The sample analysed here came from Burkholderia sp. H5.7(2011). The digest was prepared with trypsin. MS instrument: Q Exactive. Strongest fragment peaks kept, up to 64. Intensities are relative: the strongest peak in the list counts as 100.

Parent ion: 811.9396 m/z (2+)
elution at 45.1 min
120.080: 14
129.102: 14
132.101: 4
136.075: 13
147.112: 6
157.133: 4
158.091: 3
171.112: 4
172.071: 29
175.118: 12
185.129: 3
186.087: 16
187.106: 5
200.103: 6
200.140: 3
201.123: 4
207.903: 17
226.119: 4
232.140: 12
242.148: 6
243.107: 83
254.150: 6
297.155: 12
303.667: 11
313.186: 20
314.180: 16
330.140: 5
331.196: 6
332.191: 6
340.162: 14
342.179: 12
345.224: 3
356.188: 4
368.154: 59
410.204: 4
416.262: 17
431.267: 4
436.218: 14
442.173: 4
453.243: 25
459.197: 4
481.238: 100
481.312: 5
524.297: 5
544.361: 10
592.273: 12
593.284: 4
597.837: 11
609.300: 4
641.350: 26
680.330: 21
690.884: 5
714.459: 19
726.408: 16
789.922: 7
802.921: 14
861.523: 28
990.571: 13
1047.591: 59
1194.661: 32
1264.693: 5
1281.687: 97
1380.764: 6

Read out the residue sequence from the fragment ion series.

Taking the precursor at m/z 811.9396 with its charge of 2+, we get a neutral mass of 1621.865 Da.

The y series is read from the C-terminus and starts from water plus a proton (19.018):
y1 175.118: +156.100 = R
y2 232.140: +57.022 = G
y3 345.224: +113.084 = L/I
y4 416.262: +71.038 = A
y5 544.361: +128.099 = K
y7 714.459: +170.098 = a gap (could be A + V, or G + L/I, in either order)
y8 861.523: +147.064 = F
y9 990.571: +129.048 = E
y10 1047.591: +57.020 = G
y11 1194.661: +147.070 = F
y12 1281.687: +87.026 = S
y13 1380.764: +99.077 = V
Gap between the last y ion and the whole peptide (MH+): 242.11 = a gap (could be E + L/I, or N + Q, in either order)

b series (read from the N-terminus; start 1.007, a proton):
b2 172.071: +171.064 = a gap (could be G + N, in either order)
b3 243.107: +71.036 = A
b4 342.179: +99.072 = V

What the steps support is {171.064}AVSFGEF{170.098}KALGR; they leave the rest open. Leu and Ile weigh the same, so both are written L.

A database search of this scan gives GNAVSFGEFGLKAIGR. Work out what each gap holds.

171.064 Da is GN, whose residues add up to 171.064.
170.098 Da is GL, whose residues add up to 170.106.
Whole peptide: calculated 1621.858 Da, measured 1621.865.

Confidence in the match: 0.99
Labelled peaks:
- 120.08: F immonium
- 157.13: int(AI-CO)
- 158.09: y(1)-NH3
- 171.11: int(AV)
- 172.07: b(2)
- 175.12: y(1)
- 185.13: int(AI)
- 186.09: int(NA)
- 187.11: int(VS)
- 200.14: int(KA)
- 232.14: y(2)
- 242.15: int(AIG)
- 243.11: b(3)
- 314.18: a(4)
- 342.18: b(4)
- 345.22: y(3)
- 416.26: y(4)
- 431.27: y(8) 2+
- 524.30: y(10) 2+
- 544.36: y(5)
- 597.84: y(11) 2+
- 641.35: y(12) 2+
- 690.88: y(13) 2+
- 714.46: y(7)
- 726.41: y(14) 2+
- 802.92: p-H2O 2+
- 861.52: y(8)
- 990.57: y(9)
- 1047.59: y(10)
- 1194.66: y(11)
- 1281.69: y(12)
- 1380.76: y(13)